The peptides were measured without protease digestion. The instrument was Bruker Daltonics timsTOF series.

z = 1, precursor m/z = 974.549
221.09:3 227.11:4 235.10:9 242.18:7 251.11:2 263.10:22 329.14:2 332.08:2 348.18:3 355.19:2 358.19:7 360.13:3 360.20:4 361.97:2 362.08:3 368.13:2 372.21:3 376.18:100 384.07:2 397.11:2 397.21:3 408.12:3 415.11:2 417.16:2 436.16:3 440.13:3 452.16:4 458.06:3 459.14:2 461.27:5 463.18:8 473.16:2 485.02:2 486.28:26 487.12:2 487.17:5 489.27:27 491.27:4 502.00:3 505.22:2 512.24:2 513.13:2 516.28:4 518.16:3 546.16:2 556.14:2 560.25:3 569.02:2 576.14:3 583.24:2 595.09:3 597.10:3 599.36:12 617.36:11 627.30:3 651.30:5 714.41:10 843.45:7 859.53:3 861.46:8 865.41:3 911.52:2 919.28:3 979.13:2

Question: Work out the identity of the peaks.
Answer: 358.19 y3; 486.28 y4; 599.36 y5; 859.53 y7; 263.10 b2; 376.18 b3; 489.27 b4; 617.36 b5; 714.41 b6; 843.45 b7; 235.10 a2; 348.18 a3; 461.27 a4; 242.18 internal-LK; 355.19 internal-KPE

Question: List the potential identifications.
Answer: DFLLKPEL
Probability: 0.99
Alternatives: -

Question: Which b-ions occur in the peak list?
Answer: b2, b3, b4, b5, b6 and b7.

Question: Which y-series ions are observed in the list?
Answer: y3, y4, y5 and y7.

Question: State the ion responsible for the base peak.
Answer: The signal at m/z 376.18 corresponds to b3, namely the first 3 residues (DFL), charge 1+.

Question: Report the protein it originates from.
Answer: ATP-dependent RNA helicase DDX39A (DDX39A, O00148), residues 48 to 55; it is shared, with other genes numbering 1.